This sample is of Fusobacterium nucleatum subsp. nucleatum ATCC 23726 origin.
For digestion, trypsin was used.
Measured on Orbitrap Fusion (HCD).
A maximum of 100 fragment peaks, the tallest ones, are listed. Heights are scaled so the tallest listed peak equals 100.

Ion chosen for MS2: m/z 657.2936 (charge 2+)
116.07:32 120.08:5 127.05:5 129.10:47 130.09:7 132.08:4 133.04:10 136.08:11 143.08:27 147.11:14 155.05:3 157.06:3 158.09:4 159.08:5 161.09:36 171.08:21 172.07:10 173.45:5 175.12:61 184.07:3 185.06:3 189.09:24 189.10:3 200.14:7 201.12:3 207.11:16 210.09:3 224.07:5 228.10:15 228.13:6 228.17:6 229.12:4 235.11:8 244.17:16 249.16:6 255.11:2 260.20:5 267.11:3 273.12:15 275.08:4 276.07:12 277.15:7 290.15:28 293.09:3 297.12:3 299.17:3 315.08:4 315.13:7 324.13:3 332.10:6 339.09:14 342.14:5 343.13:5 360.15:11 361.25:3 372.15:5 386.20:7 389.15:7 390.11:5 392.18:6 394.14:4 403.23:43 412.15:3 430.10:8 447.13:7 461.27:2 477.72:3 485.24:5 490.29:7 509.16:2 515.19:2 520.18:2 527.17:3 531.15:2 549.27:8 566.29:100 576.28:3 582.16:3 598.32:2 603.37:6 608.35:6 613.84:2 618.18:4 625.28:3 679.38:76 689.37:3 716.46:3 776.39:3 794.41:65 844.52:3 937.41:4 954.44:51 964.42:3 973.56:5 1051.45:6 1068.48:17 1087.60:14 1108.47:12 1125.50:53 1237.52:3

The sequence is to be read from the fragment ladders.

Precursor (2+) at m/z 657.2936: neutral mass 1312.573 Da.

We read the y series from the C-terminus, starting from water plus a proton (19.018):
y1 175.12: +156.10 = R
y2 290.15: +115.03 = D
y3 403.23: +113.08 = L/I
y4 566.29: +163.06 = Y
y5 679.38: +113.09 = L/I
y6 794.41: +115.03 = D
y7 954.44: +160.03 = C(+57.02)
y8 1068.48: +114.04 = N
y9 1125.50: +57.02 = G
From: last y ion; to: whole peptide (MH+); difference: 188.08 = maybe G + M, or S + T; order not shown

b series, N-terminal residue first, counted from a proton (1.007):
b2 189.09: +188.08 = maybe S + T; order not shown
b4 360.15: +171.06 = maybe G + N; order not shown
b5 520.18: +160.03 = C(+57.02)

Result: [gap 188.08]GNC[+57.0215]DLYLDR, incomplete where a mass is shown. Mass does not tell L from I, so L stands for either.

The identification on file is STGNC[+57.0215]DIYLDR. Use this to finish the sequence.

Gap 188.08 -> ST (188.080)
Peptide mass: 1312.572 Da (calculated).

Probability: 99%
Assignments: 175.12 (y1); 290.15 (y2); 403.23 (y3); 566.29 (y4); 679.38 (y5); 794.41 (y6); 954.44 (y7); 477.72 (y7^2); 1068.48 (y8); 1125.50 (y9); 189.09 (b2); 360.15 (b4); 520.18 (b5); 158.09 (y1-17); 273.12 (y2-17); 386.20 (y3-17); 549.27 (y4-17); 776.39 (y6-18); 937.41 (y7-17); 1051.45 (y8-17); 1108.47 (y9-17); 171.08 (b2-18); 228.10 (b3-18); 342.14 (b4-18); 343.13 (b4-17); 618.18 (b6-17); 161.09 (a2); 159.08 (internal TG); 172.07 (internal GN); 201.12 (internal DI-28); 229.12 (internal DI); 249.16 (internal IY-28); 275.08 (internal NC[+57.0215]); 276.07 (internal C[+57.0215]D); 277.15 (internal IY); 332.10 (internal GNC[+57.0215]); 389.15 (internal C[+57.0215]DI); 390.11 (internal NC[+57.0215]D); 392.18 (internal DIY); 447.13 (internal GNC[+57.0215]D); 133.04 (Imm-C(cam)); 136.08 (Imm-Y)
Apparently also in the isolation window: VKNEQIIETIK, 2+, precursor 657.89. Ions: 147.11 (y1); 228.17 (b2); 260.20 (y2); 361.25 (y3); 490.29 (y4); 603.37 (y5); 716.46 (y6); 844.52 (y7); 973.56 (y8); 1087.60 (y9)